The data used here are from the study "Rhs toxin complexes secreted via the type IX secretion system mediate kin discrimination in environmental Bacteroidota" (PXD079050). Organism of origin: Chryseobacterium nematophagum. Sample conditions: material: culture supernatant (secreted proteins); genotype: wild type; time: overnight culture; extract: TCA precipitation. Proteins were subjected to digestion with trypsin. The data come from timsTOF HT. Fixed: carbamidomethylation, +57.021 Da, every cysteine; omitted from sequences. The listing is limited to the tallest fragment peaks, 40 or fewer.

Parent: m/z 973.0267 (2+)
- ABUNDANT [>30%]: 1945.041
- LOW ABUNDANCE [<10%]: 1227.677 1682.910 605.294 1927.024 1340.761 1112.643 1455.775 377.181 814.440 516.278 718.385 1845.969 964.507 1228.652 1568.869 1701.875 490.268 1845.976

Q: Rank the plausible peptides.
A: VYNLDIN(deam)GLKNALSNAPK
Estimated confidence: very high

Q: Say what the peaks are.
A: precursor 1945.041; y12 1227.677; y16 1682.910; b5 605.294; y13 1340.761; y11 1112.643; y14 1455.775; b3 377.181; y8 814.440; y5 516.278; b6 718.385; y17 1845.969; precursor-NH3++ 964.507; y15 1568.869; b16 1701.875; b4 490.268

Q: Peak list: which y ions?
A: y5, y8, y11, y12, y13, y14, y15, y16 and y17.